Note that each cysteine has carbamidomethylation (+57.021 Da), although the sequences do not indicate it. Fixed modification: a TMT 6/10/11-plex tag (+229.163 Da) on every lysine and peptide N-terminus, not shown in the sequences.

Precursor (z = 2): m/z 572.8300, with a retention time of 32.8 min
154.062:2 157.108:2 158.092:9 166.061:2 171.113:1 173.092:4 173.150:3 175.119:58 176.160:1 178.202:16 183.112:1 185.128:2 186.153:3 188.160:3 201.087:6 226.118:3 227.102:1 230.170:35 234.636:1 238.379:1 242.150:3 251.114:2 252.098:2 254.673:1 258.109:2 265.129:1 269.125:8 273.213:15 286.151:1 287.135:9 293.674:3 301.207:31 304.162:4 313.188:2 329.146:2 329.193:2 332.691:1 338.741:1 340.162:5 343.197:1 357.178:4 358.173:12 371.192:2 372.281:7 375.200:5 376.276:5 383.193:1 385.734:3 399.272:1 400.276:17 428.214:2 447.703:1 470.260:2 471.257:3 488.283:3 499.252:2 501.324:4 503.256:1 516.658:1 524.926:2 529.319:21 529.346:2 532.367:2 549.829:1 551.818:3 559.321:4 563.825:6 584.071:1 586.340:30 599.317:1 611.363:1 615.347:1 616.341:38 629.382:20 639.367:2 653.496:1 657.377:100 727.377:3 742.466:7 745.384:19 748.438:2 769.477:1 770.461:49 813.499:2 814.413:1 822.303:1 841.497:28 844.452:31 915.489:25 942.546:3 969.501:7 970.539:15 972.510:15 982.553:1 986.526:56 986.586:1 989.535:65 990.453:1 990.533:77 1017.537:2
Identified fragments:
  175.119 y(1)+ +R
  304.162 y(2)+ +E
  375.200 y(3)+ +A
  488.283 y(4)+ +I
  559.321 y(5)+ +A
  616.341 y(6)+ +G
  745.384 y(7)+ +E
  844.452 y(8)+ +V
  301.207 b(1)+ +A
  400.276 b(2)+ +V
  529.319 b(3)+ +E
  586.340 b(4)+ +G
  657.377 b(5)+ +A
  770.461 b(6)+ +I
  841.497 b(7)+ +A
  970.539 b(8)+ +E
  157.108 y(1)-H2O+
  158.092 y(1)-NH3+
  286.151 y(2)-H2O+
  287.135 y(2)-NH3+
  358.173 y(3)-NH3+
  471.257 y(4)-NH3+
  599.317 y(6)-NH3+
  727.377 y(7)-H2O+
  639.367 b(5)-H2O+
  273.213 a(1)+
  372.281 a(2)+
  501.324 a(3)+
  629.382 a(5)+
  742.466 a(6)+
  813.499 a(7)+
  942.546 a(8)+
  563.825 precursor-H2O++
  173.092 internal-AE-CO
  185.128 internal-AI
  201.087 internal-AE
  242.150 internal-GAI
  258.109 internal-EGA
  313.188 internal-GAIA
  357.178 internal-VEGA
  371.192 internal-EGAI
  230.170 tag ion
Best candidate: AVEGAIAER
Estimated probability: 99%
Modifications: only the fixed ones; Precursor mass error: +0.3 ppm; Bond coverage: 8 of 8; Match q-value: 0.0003; Neutral mass: 1143.645 Da

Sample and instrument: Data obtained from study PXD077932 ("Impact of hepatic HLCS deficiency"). This one is from Mus musculus. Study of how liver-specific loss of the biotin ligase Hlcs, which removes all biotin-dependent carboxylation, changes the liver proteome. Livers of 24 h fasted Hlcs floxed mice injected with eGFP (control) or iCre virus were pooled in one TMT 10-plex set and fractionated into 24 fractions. Recorded for this sample: run type: fraction series; material: liver; genotype: Hlcs floxed; time: 24 h fasted; tmt mix: eGFP-injected control and iCre-injected Hlcs liver knockout; fraction: 8. The protease here was trypsin. Precursors were fragmented using HCD; instrument: Orbitrap Fusion Lumos.